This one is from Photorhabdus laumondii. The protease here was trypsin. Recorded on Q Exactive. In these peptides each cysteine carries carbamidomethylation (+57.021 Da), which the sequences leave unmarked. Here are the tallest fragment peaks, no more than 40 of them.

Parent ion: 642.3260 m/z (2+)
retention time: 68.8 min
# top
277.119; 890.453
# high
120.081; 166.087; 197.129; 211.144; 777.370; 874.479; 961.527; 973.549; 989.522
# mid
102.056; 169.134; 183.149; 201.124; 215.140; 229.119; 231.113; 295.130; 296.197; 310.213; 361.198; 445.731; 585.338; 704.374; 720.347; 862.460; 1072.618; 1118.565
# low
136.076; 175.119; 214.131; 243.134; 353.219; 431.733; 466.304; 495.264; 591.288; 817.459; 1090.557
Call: GRPFFDGLVEF (confidence 99%)
PTMs: none
Chemical formula: C62H86N14O16
Precursor error: +2.2 ppm
Backbone bonds with an ion: 6 of 10
Protein match: Nucleoside diphosphate kinase (ndk, Q7N710)
Neutral mass: 1282.637 Da
Cleavage: one end was not made by the enzyme
Stretches of unproven order: G1-R2, P3-D6
Assigned peaks: 166.087 y1, 295.130 y2, 214.131 b2, 720.347 b6, 777.370 b7, 890.453 b8, 445.731 b8++, 989.522 b9, 495.264 b9++, 1118.565 b10, 277.119 y2-H2O, 862.460 a8, 961.527 a9, 1090.557 a10, 201.124 internal VE-CO, 229.119 internal VE, 102.056 Imm-E, 120.081 Imm-F